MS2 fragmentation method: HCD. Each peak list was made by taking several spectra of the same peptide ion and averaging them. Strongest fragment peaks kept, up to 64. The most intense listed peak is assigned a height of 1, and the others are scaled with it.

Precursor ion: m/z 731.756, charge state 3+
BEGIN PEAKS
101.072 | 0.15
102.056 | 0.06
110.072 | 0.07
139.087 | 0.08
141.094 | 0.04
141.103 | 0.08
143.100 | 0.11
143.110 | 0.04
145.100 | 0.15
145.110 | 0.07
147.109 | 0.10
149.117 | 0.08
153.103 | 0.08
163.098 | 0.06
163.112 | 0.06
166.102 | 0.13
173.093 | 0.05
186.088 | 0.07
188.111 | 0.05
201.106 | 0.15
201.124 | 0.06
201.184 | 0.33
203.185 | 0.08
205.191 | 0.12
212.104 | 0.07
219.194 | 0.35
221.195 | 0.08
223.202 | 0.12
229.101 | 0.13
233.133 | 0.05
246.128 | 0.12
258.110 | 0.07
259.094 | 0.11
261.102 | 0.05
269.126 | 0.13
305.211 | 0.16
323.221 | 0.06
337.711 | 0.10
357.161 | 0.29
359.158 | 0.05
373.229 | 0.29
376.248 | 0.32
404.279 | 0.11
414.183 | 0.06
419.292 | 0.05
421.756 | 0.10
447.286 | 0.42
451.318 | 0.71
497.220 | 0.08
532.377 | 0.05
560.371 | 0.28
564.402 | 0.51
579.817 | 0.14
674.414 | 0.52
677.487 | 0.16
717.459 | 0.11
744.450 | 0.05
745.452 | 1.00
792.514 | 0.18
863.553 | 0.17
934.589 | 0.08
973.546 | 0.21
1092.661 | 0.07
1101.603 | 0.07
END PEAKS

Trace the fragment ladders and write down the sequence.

Converting the precursor at m/z 731.756 (3+) to neutral mass gives 2192.246 Da.

The y ladder begins at 19.018 (water plus a proton) and is read from the C-terminus:
y1 451.318: +432.300 = K(+304.21)
y2 564.402: +113.084 = L/I
y3 677.487: +113.085 = L/I
y4 792.514: +115.027 = D
y5 863.553: +71.039 = A
y6 934.589: +71.036 = A
y8 1092.661: +158.072 = tentatively A + S, or G + T, order unknown
From: last y ion; to: whole peptide (MH+); difference: 1100.59 = an unassigned stretch

Stepping through the b ions from the N-terminus, beginning from a proton (1.007):
b1 376.248: +375.241 = A with the terminal +304.21
b2 447.286: +71.038 = A
b3 560.371: +113.085 = L/I
b4 674.414: +114.043 = N
b5 745.452: +71.038 = A
b7 973.546: +228.094 = tentatively D + L/I, or E + V, or M + P, or N + N, order unknown
b8 1101.603: +128.057 = Q

What the steps support is [iTRAQ8plex]-AALNA<gap 228.094>Q<gap 158.072>AADLLK[iTRAQ8plex]; they leave the rest open. Any L could be I.

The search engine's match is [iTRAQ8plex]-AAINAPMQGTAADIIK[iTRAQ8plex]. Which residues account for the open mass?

PM weighs 228.093, for the gap of 228.094.
GT weighs 158.069, for the gap of 158.072.
Whole peptide: calculated 2192.245 Da, measured 2192.246.

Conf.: 0.99
Peaks accounted for: 451.318 is y(1) | 564.402 is y(2) | 677.487 is y(3) | 792.514 is y(4) | 863.553 is y(5) | 934.589 is y(6) | 1092.661 is y(8) | 376.248 is b(1) | 447.286 is b(2) | 560.371 is b(3) | 674.414 is b(4) | 745.452 is b(5) | 973.546 is b(7) | 1101.603 is b(8) | 419.292 is a(2) | 532.377 is a(3) | 717.459 is a(5) | 145.100 is internal TA-CO | 173.093 is internal TA | 186.088 is internal NA | 201.106 is internal PM-CO | 229.101 is internal PM | 258.110 is internal AAD | 357.161 is internal PMQ | 359.158 is internal TAAD | 414.183 is internal NAPM | 101.072 is immonium Q | 305.211 is intact tag